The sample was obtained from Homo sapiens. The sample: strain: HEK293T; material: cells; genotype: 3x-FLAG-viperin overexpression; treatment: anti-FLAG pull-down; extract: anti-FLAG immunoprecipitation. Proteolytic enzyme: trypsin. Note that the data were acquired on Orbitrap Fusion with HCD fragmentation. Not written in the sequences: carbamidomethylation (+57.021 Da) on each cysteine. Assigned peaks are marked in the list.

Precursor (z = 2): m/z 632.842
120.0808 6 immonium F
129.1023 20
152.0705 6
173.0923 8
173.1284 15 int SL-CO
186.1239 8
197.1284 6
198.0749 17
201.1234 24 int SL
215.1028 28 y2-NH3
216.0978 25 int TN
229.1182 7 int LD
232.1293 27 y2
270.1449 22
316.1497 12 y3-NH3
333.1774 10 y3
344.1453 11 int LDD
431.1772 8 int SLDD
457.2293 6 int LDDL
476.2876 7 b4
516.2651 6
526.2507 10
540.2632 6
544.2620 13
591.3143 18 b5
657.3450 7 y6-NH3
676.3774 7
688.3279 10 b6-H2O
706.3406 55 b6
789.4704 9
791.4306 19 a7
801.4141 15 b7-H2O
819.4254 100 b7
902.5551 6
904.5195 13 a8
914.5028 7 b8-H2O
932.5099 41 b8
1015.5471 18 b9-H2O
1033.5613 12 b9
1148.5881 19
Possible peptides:
1. KFSLDDLLTNV: 0.99
Modified residues: none
Chemical formula: C57H93N13O19
Intensity explained: 75%
Bonds covered: 6 of 10
Protein: Epoxide hydrolase 1 (EPHX1, P07099)
Protein positions: 348-358
Measured neutral mass: 1263.669 Da
Residues the ladder does not order: K1-L4, N10-V11